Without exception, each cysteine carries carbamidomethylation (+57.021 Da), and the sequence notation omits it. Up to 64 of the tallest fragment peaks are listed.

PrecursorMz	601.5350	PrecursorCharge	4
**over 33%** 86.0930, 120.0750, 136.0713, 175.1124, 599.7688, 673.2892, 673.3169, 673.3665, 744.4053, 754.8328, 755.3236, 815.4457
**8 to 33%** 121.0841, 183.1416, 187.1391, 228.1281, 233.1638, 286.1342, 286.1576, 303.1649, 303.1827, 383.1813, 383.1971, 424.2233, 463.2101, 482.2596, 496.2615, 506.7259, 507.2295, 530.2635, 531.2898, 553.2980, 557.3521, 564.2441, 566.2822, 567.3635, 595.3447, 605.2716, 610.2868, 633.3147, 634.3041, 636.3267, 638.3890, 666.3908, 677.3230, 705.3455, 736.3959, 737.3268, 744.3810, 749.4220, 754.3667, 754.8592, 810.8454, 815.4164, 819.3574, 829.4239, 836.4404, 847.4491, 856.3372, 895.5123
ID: LPIGDVATQYFADRDMFCAGR
ID confidence: near certain
Lower-ranked matches: nothing close
PTMs: only the fixed ones | Monoisotopic mass: 2402.1147 Da | Intensity explained: 32% | Measured neutral mass: 2402.111 Da
Assignments: 286.16 -> y3-17, 303.18 -> y3, 383.20 -> internal PIGD, 463.21 -> y4, 506.73 -> y8^2, 564.24 -> y9^2, 595.34 -> b6, 599.77 -> y10^2, 610.29 -> y5, 638.39 -> a7, 666.39 -> b7, 673.29 -> y11^2, 749.42 -> b8-18, 754.83 -> y12^2, 856.34 -> y7, 895.51 -> b9

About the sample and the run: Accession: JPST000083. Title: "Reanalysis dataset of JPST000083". Source species: Homo sapiens. Recorded for this sample: strain: 414C2 induced pluripotent stem cell line; material: cells. Cleaved with trypsin. Spectra from TripleTOF 5600.